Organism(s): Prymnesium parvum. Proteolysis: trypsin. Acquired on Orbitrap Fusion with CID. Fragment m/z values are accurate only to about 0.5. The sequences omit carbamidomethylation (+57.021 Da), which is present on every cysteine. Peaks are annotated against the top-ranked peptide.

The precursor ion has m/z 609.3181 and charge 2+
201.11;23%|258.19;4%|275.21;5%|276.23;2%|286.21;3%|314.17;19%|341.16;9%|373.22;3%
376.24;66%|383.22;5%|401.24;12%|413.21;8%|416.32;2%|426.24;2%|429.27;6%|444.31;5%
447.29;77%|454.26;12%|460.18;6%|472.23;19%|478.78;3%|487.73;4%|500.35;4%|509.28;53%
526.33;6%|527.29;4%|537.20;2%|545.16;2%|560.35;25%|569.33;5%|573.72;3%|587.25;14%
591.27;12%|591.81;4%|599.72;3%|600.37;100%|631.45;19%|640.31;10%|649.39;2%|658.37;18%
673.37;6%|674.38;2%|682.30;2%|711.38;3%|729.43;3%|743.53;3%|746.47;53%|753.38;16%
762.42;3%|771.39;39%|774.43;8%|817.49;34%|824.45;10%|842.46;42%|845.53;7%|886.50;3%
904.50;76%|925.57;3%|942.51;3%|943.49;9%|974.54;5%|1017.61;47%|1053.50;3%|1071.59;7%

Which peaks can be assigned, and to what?
201.11 is b2+, 258.19 is y2-NH3+, 275.21 is y2+, 286.21 is a3+, 314.17 is b3+, 373.22 is a4+, 376.24 is y3+, 383.22 is b4-H2O+, 401.24 is b4+, 429.27 is y4-H2O+, 444.31 is a5+, 447.29 is y4+, 454.26 is b5-H2O+, 472.23 is b5+, 509.28 is y10++, 560.35 is y5+, 569.33 is b6-H2O+, 587.25 is b6+, 600.37 is precursor-H2O++, 631.45 is y6+, 640.31 is b7-H2O+, 658.37 is b7+, 729.43 is y7-NH3+, 746.47 is y7+, 753.38 is b8-H2O+, 771.39 is b8+, 817.49 is y8+, 824.45 is b9-H2O+, 842.46 is b9+, 886.50 is y9-H2O+, 904.50 is y9+, 925.57 is b10-H2O+, 943.49 is b10+, 1017.61 is y10+, 1053.50 is b11-H2O+, 1071.59 is b11+

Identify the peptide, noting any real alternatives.
AELSADAIATQK
Chance of being right: 99%

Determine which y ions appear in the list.
y2, y3, y4, y5, y6, y7, y8, y9 and y10.